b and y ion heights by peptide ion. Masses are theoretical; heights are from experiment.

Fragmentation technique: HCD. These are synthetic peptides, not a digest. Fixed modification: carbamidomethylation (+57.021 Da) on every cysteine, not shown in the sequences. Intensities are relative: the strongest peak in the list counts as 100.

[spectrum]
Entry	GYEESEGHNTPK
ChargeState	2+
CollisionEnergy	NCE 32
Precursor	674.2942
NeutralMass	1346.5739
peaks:
147.11 / 7 <y1>
221.09 / 100 <b2>
244.17 / 61 <y2>
327.17 / 2 <y6^2>
345.21 / 15 <y3>
350.13 / 31 <b3>
391.69 / 1 <y7^2>
435.21 / 13 <y8^2>
459.26 / 20 <y4>
479.18 / 7 <b4>
499.73 / 12 <y9^2>
502.19 / 1 <b9^2>
552.72 / 1 <b10^2>
564.25 / 34 <y10^2>
566.21 / 3 <b5>
596.32 / 16 <y5>
645.78 / 10 <y11^2>
653.34 / 53 <y6>
695.25 / 1 <b6>
752.27 / 1 <b7>
782.38 / 30 <y7>
869.41 / 76 <y8>
889.33 / 7 <b8>
998.45 / 54 <y9>
1003.38 / 8 <b9>
1104.42 / 17 <b10>
1127.50 / 38 <y10>

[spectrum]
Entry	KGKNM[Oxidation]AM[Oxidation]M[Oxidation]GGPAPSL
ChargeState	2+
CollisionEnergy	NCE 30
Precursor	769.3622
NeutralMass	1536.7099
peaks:
186.12 / 2 <b2>
219.13 / 8 <y2>
314.22 / 2 <b3>
316.19 / 100 <y3>
387.22 / 2 <y4>
428.26 / 1 <b4>
484.28 / 6 <y5>
527.73 / 6 <b10^2>
541.30 / 2 <y6>
575.30 / 1 <b5>
576.25 / 3 <b11^2>
611.77 / 28 <b12^2>
646.33 / 2 <b6>
660.30 / 4 <b13^2>
703.81 / 8 <b14^2>
745.35 / 1 <y8>
793.37 / 2 <b7>
892.39 / 1 <y9>
940.40 / 1 <b8>
997.43 / 1 <b9>
1054.45 / 4 <b10>
1151.50 / 1 <b11>
1222.54 / 20 <b12>

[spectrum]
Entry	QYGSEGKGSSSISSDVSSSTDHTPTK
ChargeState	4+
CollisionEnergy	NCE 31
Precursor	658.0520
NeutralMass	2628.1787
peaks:
147.11 / 28 <y1>
292.13 / 20 <b2>
345.21 / 51 <y3>
446.26 / 21 <y4>
487.23 / 15 <y9^2>
530.75 / 58 <y10^2>
580.28 / 30 <y11^2>
583.32 / 18 <y5>
637.80 / 22 <y12^2>
681.31 / 41 <y13^2>
698.35 / 15 <y6>
724.83 / 100 <y14^2>
780.03 / 26 <y24^3>
781.37 / 27 <y15^2>
799.39 / 22 <y7>
868.40 / 31 <y17^2>
886.43 / 34 <y8>
940.43 / 32 <y19^2>
973.46 / 57 <y9>
1060.49 / 79 <y10>
1274.59 / 14 <y12>

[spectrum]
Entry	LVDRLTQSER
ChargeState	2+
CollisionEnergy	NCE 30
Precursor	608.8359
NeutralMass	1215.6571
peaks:
175.12 / 53 <y1>
213.16 / 14 <b2>
304.16 / 3 <y2>
391.19 / 7 <y3>
445.25 / 100 <y7^2>
484.29 / 10 <b4>
502.76 / 7 <y8^2>
519.25 / 5 <y4>
597.37 / 5 <b5>
620.30 / 15 <y5>
698.42 / 5 <b6>
733.38 / 20 <y6>
826.48 / 12 <b7>
913.51 / 9 <b8>
1042.55 / 47 <b9>

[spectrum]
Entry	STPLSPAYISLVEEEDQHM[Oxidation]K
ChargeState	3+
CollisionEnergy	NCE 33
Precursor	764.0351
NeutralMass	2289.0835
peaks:
147.11 / 21 <y1>
189.09 / 45 <b2>
294.15 / 51 <y2>
431.21 / 22 <y3>
559.27 / 16 <y4>
674.29 / 44 <y5>
680.81 / 14 <y11^2>
902.92 / 64 <y15^2>
932.38 / 44 <y7>
946.44 / 24 <y16^2>
1061.42 / 100 <y8>
1160.49 / 79 <y9>
1273.57 / 20 <y10>
1360.60 / 73 <y11>
1473.69 / 18 <y12>

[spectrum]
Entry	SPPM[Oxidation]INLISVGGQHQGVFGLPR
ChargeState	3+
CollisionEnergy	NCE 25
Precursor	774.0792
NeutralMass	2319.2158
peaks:
175.12 / 20 <y1>
185.09 / 52 <b2>
272.17 / 32 <y2>
429.18 / 25 <b4>
442.28 / 13 <y4>
505.78 / 31 <y9^2>
542.26 / 47 <b5>
589.35 / 22 <y5>
598.32 / 9 <y11^2>
626.83 / 56 <y12^2>
676.37 / 36 <y13^2>
719.88 / 89 <y14^2>
724.37 / 22 <b14^2>
745.44 / 49 <y7>
769.39 / 61 <b7>
776.42 / 96 <y15^2>
788.40 / 27 <b15^2>
873.49 / 33 <y8>
882.48 / 27 <b8>
889.99 / 98 <y17^2>
946.53 / 90 <y18^2>
1020.05 / 22 <y19^2>
1068.57 / 100 <y20^2>
1068.58 / 100 <b10>
1117.10 / 24 <y21^2>
1252.65 / 18 <y12>